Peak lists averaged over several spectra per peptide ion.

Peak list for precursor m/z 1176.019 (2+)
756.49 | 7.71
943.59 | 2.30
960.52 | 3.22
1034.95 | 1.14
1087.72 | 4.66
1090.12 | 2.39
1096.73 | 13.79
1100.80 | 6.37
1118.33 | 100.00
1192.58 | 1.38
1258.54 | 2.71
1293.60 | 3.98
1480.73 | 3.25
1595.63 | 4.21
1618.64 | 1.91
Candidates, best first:
#1 TFLQNENITS[+79.9663]HDDGTSHNLK | 65%
#2 TFLQNENIT[+79.9663]SHDDGTSHNLK | 20%
#3 something else | 15%
The doubt is over which residue is modified.
Interpreted peaks for the first candidate:
756.49	y7
1618.64	y14
960.52	b8
1480.73	b12
1595.63	b13
1192.58	y11-H3PO4
1293.60	y12-H3PO4
943.59	b8-NH3

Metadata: The origin of the sample is Plasmodium falciparum. How were the ions fragmented? By CID. MS2 resolution: low (0.5 m/z tolerance).